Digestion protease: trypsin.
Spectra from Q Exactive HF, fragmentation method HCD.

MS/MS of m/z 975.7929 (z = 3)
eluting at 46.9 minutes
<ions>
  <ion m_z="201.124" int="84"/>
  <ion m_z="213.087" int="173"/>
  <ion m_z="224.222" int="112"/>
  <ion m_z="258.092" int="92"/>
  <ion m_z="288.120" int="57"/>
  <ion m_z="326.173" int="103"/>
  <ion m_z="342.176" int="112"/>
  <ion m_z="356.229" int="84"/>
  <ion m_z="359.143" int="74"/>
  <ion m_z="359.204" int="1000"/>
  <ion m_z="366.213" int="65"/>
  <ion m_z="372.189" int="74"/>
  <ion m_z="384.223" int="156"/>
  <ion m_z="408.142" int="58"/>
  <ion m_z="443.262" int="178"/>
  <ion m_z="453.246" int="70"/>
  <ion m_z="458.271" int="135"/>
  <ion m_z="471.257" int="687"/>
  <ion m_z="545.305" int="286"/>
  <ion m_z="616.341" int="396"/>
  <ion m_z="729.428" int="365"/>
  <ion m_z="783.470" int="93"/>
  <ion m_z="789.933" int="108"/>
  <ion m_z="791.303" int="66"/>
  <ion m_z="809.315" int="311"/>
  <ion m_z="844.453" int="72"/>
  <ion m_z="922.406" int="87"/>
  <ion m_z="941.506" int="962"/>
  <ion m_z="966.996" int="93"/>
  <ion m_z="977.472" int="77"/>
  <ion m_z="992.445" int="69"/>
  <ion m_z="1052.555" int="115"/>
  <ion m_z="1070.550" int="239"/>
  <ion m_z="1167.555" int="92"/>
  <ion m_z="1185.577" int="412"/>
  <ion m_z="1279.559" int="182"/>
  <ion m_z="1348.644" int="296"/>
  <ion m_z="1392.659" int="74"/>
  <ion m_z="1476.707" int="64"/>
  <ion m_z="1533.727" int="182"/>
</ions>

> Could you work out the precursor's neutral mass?
The neutral mass is 2924.357 Da, from (m/z − 1.00728) × 3.

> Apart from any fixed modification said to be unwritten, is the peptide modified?
Yes, it carries carbamidomethylation on C7.

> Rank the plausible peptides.
DKGAVPC(cam)TYTADIGQYDEPDIASVPSR - confident, 99%

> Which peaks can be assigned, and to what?
internal PD (213.087); internal PC(cam) (258.092); internal TAD (288.120); internal PDI (326.173); y3-NH3 (342.176); internal KGAV (356.229); y3 (359.204); b4 (372.189); internal YDE (408.142); a5 (443.262); b5-H2O (453.246); y4 (458.271); b5 (471.257); y5 (545.305); y6 (616.341); y7 (729.428); y8 (844.453); y9 (941.506); b9 (992.445); y10 (1070.550); y11-H2O (1167.555); y11 (1185.577); b12 (1279.559); y12 (1348.644); b13 (1392.659); y13 (1476.707); y14 (1533.727)